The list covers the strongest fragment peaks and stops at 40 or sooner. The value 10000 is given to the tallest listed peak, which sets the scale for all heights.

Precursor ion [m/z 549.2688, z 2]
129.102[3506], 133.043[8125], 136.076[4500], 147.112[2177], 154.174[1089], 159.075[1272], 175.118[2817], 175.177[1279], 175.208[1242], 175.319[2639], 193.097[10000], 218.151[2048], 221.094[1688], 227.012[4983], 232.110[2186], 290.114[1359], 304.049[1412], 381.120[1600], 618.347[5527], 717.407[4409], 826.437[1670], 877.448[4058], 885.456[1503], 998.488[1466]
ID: GYC(+57.02)VEGTLAK
How sure: 0.99
Mods: carbamidomethylation on C3
Theoretical neutral mass: 1096.5223 Da
Share of listed intensity explained: 67%
Bonds covered: 5 of 9
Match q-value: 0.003
Taxon: Homo sapiens
Neutral mass: 1096.523 Da
Specificity: one end was not made by the enzyme
Fragment ions:
147.112 y1
218.151 y2
618.347 y6
717.407 y7
877.448 y8
221.094 b2
381.120 b3
129.102 y1-18
193.097 a2
159.075 internal-GT
133.043 immonium C(cam)
136.076 immonium Y

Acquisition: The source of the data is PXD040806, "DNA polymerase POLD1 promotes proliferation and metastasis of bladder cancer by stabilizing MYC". Derived from Homo sapiens. Conditions of this sample: strain: HEK 293T; material: cells; extract: anti-Flag immunoprecipitate. The peptides come from proteins digested with trypsin. Fragmentation: HCD; instrument: Orbitrap Exploris 480.